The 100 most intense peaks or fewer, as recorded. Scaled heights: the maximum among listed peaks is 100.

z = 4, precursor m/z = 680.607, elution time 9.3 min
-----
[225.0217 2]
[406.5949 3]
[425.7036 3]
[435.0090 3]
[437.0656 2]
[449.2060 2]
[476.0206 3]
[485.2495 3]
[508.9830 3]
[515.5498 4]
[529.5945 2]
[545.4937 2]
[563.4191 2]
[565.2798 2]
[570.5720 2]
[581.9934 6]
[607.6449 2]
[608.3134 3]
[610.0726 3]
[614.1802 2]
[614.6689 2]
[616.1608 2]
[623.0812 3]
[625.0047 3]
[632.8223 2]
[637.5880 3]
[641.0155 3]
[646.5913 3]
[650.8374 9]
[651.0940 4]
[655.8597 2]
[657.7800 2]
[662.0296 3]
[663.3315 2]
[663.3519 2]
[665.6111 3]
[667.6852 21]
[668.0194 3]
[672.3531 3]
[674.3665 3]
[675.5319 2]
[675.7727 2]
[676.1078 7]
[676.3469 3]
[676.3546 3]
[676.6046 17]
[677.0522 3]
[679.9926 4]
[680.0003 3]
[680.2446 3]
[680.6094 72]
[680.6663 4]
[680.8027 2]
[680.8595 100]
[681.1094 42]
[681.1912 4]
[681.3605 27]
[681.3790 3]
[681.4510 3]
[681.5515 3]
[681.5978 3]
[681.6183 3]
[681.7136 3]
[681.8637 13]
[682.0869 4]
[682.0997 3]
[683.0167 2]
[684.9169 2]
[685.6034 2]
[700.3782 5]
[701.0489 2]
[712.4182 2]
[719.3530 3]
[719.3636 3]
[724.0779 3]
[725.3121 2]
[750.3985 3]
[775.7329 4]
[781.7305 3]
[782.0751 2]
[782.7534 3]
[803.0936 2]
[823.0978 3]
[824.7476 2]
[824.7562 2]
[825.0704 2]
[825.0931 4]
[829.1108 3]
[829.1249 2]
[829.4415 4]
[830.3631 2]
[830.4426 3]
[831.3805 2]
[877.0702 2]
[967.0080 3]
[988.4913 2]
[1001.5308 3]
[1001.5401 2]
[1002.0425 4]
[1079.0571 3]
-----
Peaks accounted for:
667.6852	b16^3
676.1078	prec-18^4
700.3782	y13-18^2
829.4415	y21^3 iso1
825.0931	b21^3 iso1
676.3469	prec-17^4
668.0194	b16^3 iso1
781.7305	b20^3
676.3546	prec-18^4 iso1
719.3530	y7
829.1108	y21^3
565.2798	y5
824.7562	b21^3
831.3805	y8-17
449.2060	b4
Ranking:
* AYVDKYRYSRKKALEEPGSTEKT: 90%
Mods: none | Chemical formula: C120H191N33O39 | Calculated mass: 2718.3977 Da | Explained intensity: 12% | Bonds covered: 6 of 22 | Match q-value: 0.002 | Protein match: MKIAA3013 protein (Scaf11, Q6ZPE9) | Species: Mus musculus | Order not shown by the fragments: A1-Y2, V3-D4, K5-E16, P17-G18, S19-T20, K22-T23

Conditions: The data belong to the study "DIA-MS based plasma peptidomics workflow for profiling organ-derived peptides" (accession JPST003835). The biological source of the sample is Mus musculus. Peptides analyzed as is, no protease digest. Mass spectrometer used: timsTOF HT.